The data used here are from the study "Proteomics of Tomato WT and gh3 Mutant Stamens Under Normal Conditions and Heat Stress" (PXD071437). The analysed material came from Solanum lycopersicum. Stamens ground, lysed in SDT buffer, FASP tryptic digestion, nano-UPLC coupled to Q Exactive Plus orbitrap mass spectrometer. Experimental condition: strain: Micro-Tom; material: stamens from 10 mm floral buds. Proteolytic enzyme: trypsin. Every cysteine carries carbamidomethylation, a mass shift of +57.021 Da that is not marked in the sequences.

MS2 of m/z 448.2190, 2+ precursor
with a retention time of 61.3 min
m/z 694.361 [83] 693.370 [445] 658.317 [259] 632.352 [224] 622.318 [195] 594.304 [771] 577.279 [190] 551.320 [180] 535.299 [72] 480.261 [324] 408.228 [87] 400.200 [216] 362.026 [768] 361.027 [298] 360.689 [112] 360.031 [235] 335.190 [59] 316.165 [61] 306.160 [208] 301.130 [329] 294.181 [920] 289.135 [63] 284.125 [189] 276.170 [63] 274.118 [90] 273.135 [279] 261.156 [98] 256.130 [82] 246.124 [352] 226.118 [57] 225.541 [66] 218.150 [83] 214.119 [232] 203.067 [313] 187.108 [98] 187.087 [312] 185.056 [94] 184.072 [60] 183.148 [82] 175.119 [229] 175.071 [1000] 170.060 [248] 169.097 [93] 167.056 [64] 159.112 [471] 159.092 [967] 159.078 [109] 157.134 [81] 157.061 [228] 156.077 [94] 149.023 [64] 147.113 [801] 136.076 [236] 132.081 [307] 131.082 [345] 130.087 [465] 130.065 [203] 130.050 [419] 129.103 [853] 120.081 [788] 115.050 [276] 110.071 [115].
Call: DSVNWFK - confident
Modified residues: none
Chemical formula: C42H58N10O12
Precursor mass error: -0.1 ppm
Explained intensity: 58%
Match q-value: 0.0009
Measured neutral mass: 894.423 Da
Peak identities:
ion	m/z
immonium F	120.081
y1-H2O	129.103
y1-NH3	130.087
y1	147.113
immonium W	159.092
internal SV-CO	159.112
internal SV-H2O	169.097
a2	175.071
b2-H2O	185.056
internal SV	187.108
b2	203.067
internal VN	214.119
internal NW-CO	273.135
y2-H2O	276.170
b3-H2O	284.125
y2	294.181
internal NW	301.130
internal VNW	400.200
y3	480.261
y4-NH3	577.279
y4	594.304
y5	693.370